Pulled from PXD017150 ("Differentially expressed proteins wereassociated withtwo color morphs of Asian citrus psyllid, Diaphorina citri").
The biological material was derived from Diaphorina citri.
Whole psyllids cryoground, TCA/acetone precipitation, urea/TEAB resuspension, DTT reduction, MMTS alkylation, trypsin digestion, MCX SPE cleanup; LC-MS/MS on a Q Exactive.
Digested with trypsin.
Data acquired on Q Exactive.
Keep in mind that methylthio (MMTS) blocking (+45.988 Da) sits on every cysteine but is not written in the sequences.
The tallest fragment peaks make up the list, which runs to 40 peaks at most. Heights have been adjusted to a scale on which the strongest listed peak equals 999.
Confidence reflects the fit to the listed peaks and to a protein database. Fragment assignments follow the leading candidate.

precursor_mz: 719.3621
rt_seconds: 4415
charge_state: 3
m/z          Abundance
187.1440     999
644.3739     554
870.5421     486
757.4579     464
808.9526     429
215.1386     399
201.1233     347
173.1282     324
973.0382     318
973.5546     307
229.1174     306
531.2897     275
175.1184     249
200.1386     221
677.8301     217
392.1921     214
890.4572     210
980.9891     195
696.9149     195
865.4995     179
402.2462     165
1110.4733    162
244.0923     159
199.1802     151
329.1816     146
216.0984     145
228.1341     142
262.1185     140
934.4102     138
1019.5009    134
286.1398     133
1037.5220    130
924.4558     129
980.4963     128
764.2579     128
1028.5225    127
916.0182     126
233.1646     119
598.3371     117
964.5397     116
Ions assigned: 175.1184 [y1] | 402.2462 [y3] | 531.2897 [y4] | 644.3739 [y5] | 757.4579 [y6] | 870.5421 [y7] | 696.9149 [y13++] | 229.1174 [b2] | 764.2579 [b7] | 201.1233 [a2] | 216.0984 [internal AGS] | 329.1816 [internal AGSI]
First choice: VEEACADPPAGSIILLENLR
Chance of being right: 90%
Observed mass: 2155.064 Da
Stretches of unproven order: V1-E2, E3-D7, P8-I13, N18-L19